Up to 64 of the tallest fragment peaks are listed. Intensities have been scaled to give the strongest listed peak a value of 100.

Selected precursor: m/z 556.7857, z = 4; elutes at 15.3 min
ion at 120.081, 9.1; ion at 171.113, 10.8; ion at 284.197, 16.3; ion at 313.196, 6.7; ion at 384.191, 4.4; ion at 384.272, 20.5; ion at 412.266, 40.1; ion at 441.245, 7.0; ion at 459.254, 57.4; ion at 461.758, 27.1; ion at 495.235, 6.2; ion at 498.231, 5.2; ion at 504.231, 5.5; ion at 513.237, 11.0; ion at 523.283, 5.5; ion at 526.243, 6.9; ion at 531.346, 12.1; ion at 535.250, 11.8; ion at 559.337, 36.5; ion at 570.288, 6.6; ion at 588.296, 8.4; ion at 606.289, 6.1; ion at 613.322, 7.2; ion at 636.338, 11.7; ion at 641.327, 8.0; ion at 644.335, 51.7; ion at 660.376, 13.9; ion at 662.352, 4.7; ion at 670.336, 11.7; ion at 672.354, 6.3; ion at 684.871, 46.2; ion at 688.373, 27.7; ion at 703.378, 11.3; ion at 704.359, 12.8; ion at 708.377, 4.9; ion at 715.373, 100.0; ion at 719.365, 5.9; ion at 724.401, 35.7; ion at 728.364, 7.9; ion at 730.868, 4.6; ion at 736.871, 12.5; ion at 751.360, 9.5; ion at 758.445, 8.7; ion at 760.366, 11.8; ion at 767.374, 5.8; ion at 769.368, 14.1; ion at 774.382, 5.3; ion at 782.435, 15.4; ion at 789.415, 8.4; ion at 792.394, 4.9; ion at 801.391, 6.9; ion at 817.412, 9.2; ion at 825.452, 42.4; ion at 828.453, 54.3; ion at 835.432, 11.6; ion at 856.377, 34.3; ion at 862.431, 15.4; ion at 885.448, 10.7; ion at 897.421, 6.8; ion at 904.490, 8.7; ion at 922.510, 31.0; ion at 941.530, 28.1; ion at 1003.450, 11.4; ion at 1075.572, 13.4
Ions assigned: y4 = 523.283 | y6 +PM(+15.99) = 767.374 | y6^2 = 384.191 | y12^2 = 704.359 | b3 +RGV = 313.196 | b4 +V = 412.266 | b5 +F = 559.337 | b6 +E = 688.373 | b7 +E = 817.412 | y6-CH4SO = 703.378 | y12-CH4SO^2 = 672.354 | y13-NH3^2 = 760.366 | b11-H2O^2 = 641.327 | b12-NH3^2 = 670.336 | a4 = 384.272 | F immonium = 120.081
Match: RGVVFEETQRPGTPM(+15.99)YNVK
Match confidence: good, 90%
Modifications: oxidation on M15
Chemical formula: C97H154N28O30S
Calculated monoisotopic mass: 2223.1106 Da
Explained intensity: 21%
Backbone bonds with an ion: 7 of 18
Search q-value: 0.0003
Protein: Elongation factor Tu, chloroplastic (PPAR00522_LOCUS3207, A0A6U0UDS7)
Residues: 754-772
Observed mass: 2223.114 Da
Order not shown by the fragments: R1-V3, T8-T13, P14-M15, Y16-K19

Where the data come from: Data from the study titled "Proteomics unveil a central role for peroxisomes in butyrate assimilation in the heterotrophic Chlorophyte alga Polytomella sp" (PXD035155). The sample is from Polytomella sp. SAG 198.80. Sample conditions: strain: SAG 198.80; material: cells; medium: HBP medium with butyrate (1 gC/L); time: exponential growth phase. The proteins had been digested by trypsin. The instrument used was Q Exactive HF.